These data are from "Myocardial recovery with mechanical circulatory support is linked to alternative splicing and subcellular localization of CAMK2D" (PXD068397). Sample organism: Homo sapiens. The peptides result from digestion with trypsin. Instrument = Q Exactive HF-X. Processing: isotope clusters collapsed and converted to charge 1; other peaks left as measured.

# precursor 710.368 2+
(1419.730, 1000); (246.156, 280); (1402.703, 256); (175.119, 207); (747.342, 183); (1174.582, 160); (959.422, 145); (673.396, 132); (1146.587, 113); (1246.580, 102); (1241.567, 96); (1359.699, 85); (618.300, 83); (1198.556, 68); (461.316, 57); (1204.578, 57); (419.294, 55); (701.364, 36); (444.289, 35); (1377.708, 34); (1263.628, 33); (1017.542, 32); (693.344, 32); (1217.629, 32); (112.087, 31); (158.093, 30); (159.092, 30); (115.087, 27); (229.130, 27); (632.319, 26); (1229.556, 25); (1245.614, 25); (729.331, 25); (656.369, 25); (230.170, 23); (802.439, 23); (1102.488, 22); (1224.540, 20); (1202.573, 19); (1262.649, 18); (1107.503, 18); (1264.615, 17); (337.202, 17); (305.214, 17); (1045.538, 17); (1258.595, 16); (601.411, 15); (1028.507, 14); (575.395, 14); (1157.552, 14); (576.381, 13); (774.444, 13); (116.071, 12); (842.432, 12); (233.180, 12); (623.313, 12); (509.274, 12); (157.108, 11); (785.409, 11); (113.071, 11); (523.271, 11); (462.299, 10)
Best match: [+304.2071]-RPDEGWEAR - very strong, 99%
Modified residues: a TMTpro tag on the N-terminus; Elemental formula: C55[13C]7H95N17[15N]2O19; Theoretical neutral mass: 1418.7227 Da; Intensity explained: 70%; Backbone bonds with an ion: 6 of 8; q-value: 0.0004; Observed mass: 1418.721 Da
Peak assignments: 1419.730 parent, 246.156 y2, 175.119 y1, 747.342 y6, 1174.582 b7, 959.422 y8, 673.396 b3, 1146.587 a7, 618.300 y5, 461.316 b1, 701.364 parent-18^2+, 1017.542 a6, 1217.629 a8, 112.087 R-17 immonium, 158.093 y1-17, 159.092 W immonium, 229.130 y2-17, 1245.614 b8, 729.331 y6-18, 656.369 b3-17, 802.439 b4, 305.214 intact tag, 1045.538 b6, 1028.507 b6-17, 1157.552 b7-17, 774.444 a4, 842.432 b5-17, 623.313 b8^2+, 157.108 y1-18, 785.409 b4-17, 523.271 b6^2+